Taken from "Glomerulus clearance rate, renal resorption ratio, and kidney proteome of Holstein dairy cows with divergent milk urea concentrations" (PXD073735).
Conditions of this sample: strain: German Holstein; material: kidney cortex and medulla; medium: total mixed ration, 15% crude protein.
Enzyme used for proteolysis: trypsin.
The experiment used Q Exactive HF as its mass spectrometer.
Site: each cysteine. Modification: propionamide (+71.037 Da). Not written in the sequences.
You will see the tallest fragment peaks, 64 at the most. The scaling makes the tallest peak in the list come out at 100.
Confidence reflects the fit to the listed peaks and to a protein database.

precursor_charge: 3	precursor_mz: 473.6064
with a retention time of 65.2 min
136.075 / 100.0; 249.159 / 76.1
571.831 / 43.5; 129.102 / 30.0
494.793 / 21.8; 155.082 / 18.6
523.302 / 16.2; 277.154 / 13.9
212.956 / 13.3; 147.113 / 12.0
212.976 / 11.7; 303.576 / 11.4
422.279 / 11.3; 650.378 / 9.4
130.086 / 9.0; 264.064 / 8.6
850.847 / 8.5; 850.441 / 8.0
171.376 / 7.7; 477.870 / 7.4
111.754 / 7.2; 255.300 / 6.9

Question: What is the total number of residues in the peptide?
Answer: 12 residues in total.

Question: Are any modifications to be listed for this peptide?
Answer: No, none.

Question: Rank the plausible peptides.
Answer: YLPGPLQDIFKK
Reliability: almost certain

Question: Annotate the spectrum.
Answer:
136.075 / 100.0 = Imm-Y; 249.159 / 76.1 = a2
571.831 / 43.5 = y10++; 129.102 / 30.0 = y1-H2O
494.793 / 21.8 = y8++; 155.082 / 18.6 = int(PG)
523.302 / 16.2 = y9++; 277.154 / 13.9 = b2
212.956 / 13.3 = n/a; 147.113 / 12.0 = y1
212.976 / 11.7 = n/a; 303.576 / 11.4 = n/a
422.279 / 11.3 = y3; 650.378 / 9.4 = y5
130.086 / 9.0 = y1-NH3; 264.064 / 8.6 = n/a
850.847 / 8.5 = n/a; 850.441 / 8.0 = n/a
171.376 / 7.7 = n/a; 477.870 / 7.4 = n/a
111.754 / 7.2 = n/a; 255.300 / 6.9 = n/a